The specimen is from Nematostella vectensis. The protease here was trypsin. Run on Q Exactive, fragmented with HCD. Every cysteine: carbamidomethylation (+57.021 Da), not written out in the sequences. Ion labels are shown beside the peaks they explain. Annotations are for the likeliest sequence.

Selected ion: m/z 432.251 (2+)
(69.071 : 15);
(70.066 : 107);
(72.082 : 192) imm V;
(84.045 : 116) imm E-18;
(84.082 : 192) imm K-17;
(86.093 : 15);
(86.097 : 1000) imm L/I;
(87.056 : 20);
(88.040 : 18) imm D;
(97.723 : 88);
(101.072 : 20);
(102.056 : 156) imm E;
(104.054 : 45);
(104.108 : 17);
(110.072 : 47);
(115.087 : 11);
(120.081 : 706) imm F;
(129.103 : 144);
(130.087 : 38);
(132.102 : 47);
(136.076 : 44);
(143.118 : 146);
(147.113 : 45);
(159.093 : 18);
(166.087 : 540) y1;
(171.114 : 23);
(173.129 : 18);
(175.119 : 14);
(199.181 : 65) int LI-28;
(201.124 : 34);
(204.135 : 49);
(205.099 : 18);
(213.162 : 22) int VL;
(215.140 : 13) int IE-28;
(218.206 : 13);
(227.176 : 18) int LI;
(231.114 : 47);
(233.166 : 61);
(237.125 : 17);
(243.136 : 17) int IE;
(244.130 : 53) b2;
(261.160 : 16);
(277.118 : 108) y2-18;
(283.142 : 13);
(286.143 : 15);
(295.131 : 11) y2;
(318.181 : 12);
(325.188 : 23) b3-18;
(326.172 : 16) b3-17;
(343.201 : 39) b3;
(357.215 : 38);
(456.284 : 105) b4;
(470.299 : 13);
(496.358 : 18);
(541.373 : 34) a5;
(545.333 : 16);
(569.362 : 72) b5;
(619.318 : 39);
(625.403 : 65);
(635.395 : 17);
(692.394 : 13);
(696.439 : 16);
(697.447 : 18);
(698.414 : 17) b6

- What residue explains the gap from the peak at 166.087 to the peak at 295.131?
  The two peaks differ by 129.044; this matches glutamate (E), residue mass 129.043.

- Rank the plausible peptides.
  {"KDVLIEF": "probable"}

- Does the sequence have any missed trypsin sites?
  Total missed: 1 (after K1).